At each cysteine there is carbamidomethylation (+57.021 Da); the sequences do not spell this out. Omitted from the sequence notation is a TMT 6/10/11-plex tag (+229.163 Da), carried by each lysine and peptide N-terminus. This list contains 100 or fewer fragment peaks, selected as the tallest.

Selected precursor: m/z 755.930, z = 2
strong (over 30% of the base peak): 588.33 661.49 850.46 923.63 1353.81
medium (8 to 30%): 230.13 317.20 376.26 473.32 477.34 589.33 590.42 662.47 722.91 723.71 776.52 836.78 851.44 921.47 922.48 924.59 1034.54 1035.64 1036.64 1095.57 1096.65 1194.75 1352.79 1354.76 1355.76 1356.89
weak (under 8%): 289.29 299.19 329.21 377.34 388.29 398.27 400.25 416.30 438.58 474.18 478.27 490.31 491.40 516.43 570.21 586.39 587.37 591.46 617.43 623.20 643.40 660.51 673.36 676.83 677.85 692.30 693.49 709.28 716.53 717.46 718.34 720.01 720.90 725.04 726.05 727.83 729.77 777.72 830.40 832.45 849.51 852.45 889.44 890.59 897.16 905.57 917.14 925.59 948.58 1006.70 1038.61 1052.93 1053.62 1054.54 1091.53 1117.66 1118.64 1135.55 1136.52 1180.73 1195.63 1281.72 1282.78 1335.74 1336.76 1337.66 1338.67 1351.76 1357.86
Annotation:
ion	m/z
a1	289.29
b1	317.20
y1	376.26
y1 M+1	377.34
a2	388.29
b2-H2O	398.27
b2	416.30
b3	473.32
b3 M+1	474.18
y2	477.34
y2 M+1	478.27
b4	588.33
b4 M+1	589.33
y3	590.42
y3 M+1	591.46
y4-H2O	643.40
y4	661.49
y4 M+1	662.47
y5	776.52
y5 M+1	777.72
b6-H2O	832.45
b6	850.46
b6 M+1	851.44
y6-H2O	905.57
b7	921.47
b7 M+1	922.48
y6	923.63
y6 M+1	924.59
b8	1034.54
b8 M+1	1035.64
y7	1038.61
y8	1095.57
y8 M+1	1096.65
b9-H2O	1117.66
b9	1135.55
b9 M+1	1136.52
y9	1194.75
y9 M+1	1195.63
Ranking:
  SVGDFDALTK: very high
Intensity explained: 62% | Backbone bonds with an ion: 9 of 9 | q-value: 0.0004 | Source protein: Riboflavin synthase (PCAL00307_LOCUS21322, A0A7S4A737) | Location: 236-245 | Order not fixed by the main ion series: none

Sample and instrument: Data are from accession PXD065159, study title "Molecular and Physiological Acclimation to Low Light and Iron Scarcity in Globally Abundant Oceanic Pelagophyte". Species of origin: Pelagomonas calceolata. Sample conditions: strain: CCMP1756; material: cells; medium: Aquil synthetic seawater; mixed conditions: iron replete, deplete and resupply at high and low light, day and night, plus pooled reference; fraction: 9. Enzyme: trypsin. Mass spectrometer: LTQ Orbitrap Velos. Fragmentation method: CID. Expect fragment mass errors of up to 0.5 m/z.